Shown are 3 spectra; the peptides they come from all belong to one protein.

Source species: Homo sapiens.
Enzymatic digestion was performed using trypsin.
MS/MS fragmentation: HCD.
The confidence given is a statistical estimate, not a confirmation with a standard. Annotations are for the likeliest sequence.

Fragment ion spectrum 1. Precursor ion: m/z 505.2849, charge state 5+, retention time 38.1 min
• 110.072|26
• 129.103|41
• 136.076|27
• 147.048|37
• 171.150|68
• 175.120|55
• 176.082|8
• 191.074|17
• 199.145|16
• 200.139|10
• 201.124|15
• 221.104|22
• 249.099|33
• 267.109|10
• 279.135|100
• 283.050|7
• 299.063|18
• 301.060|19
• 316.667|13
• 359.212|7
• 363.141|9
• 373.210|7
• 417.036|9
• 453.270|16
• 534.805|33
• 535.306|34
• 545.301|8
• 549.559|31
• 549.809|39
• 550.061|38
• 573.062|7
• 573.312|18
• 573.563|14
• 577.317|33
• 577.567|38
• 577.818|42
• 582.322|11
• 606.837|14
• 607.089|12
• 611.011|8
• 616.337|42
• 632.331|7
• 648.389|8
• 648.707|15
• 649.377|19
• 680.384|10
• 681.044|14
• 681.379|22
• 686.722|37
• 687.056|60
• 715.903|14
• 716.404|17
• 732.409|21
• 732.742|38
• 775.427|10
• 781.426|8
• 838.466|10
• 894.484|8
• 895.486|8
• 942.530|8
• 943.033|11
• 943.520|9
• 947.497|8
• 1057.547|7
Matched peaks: 171.15 = a2, 687.06 = y16³⁺+i, 175.12 = y1, 616.34 = y9²⁺, 732.74 = y17³⁺+i, 686.72 = y16³⁺, 535.31 = y4, 534.81 = y8²⁺, 136.08 = imm Y, 110.07 = imm H, 732.41 = y17³⁺, 573.31 = b10-H2O²⁺, 716.40 = y11²⁺+i, 453.27 = y7²⁺, 199.15 = b2, 648.71 = y15³⁺, 715.90 = y11²⁺, 582.32 = b10²⁺, 775.43 = y18³⁺, 680.38 = y10²⁺, 781.43 = y12²⁺, 611.01 = y14³⁺, 648.39 = y5
Best candidate: VVEHNIRIMAKYYTRITMKR
Estimated confidence: 0.99

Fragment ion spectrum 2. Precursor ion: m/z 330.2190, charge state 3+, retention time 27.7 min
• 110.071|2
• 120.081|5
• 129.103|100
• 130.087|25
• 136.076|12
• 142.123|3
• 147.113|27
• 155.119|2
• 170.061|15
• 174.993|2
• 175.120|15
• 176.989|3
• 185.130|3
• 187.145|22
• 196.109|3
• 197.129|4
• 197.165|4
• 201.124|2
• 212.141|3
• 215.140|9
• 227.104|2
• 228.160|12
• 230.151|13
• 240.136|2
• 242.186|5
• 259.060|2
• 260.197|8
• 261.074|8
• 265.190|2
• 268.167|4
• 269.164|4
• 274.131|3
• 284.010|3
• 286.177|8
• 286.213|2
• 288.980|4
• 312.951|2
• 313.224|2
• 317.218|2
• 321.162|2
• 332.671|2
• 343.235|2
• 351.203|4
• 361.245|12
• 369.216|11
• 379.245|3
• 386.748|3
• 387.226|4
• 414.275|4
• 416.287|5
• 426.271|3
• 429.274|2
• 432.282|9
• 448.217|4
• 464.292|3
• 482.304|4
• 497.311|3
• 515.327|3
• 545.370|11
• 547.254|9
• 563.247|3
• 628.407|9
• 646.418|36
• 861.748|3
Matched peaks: 129.10 = y1-H2O, 646.42 = y6, 147.11 = y1, 130.09 = y1-NH3, 187.15 = a2, 361.25 = y3, 545.37 = y5, 432.28 = y4, 628.41 = b6, 215.14 = b2, 260.20 = y2, 286.18 = int TLA, 242.19 = y2-H2O, 414.28 = y4-H2O, 268.17 = int TLA-H2O, 387.23 = int TLAT, 197.13 = b2-H2O, 426.27 = b4-H2O, 379.25 = y7-NH3²⁺, 343.24 = b3, 429.27 = y8-H2O²⁺
Best candidate: LTKTLATIK
Estimated confidence: 0.99

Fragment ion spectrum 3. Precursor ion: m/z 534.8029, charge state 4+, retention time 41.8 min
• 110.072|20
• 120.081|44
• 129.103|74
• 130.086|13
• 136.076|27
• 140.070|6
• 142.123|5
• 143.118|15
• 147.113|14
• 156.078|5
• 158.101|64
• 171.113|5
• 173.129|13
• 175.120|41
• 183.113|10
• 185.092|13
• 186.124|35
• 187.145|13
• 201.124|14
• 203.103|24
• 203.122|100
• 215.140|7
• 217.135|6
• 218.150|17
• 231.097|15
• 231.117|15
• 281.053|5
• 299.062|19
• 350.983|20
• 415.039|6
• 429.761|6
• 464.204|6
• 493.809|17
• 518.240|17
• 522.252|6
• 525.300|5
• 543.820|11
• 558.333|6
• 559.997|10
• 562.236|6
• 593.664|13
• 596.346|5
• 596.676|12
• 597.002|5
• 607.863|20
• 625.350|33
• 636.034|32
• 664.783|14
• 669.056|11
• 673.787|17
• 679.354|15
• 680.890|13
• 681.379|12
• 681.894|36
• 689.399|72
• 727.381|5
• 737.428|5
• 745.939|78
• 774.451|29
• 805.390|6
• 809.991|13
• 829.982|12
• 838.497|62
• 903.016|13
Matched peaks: 203.12 = a2, 745.94 = y12²⁺, 129.10 = y1-H2O, 689.40 = y11²⁺, 838.50 = y14²⁺, 186.12 = int GK, 636.03 = y16³⁺, 136.08 = imm Y, 203.10 = int TE-CO, 607.86 = y10²⁺, 493.81 = y8²⁺, 231.12 = b2, 231.10 = int TE, 147.11 = y1, 201.12 = int VT, 680.89 = y11-NH3²⁺, 130.09 = y1-NH3, 173.13 = int VT-CO, 809.99 = y13²⁺, 903.02 = y15²⁺, 187.15 = int LT-CO, 829.98 = y14-NH3²⁺, 669.06 = y17³⁺, 183.11 = int VT-H2O, 215.14 = int LT, 558.33 = y9²⁺, 737.43 = y12-NH3²⁺
Best candidate: MVTEGKIYVEIERARLTK
Estimated confidence: 0.99

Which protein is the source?
26S proteasome non-ATPase regulatory subunit 12 (PSMD12, O00232).

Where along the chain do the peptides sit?
MVTEGKIYVEIERARLTK (130-147), LTKTLATIK (145-153), VVEHNIRIMAKYYTRITMKR (358-377).

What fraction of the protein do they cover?
Coverage 10% (44/456 residues).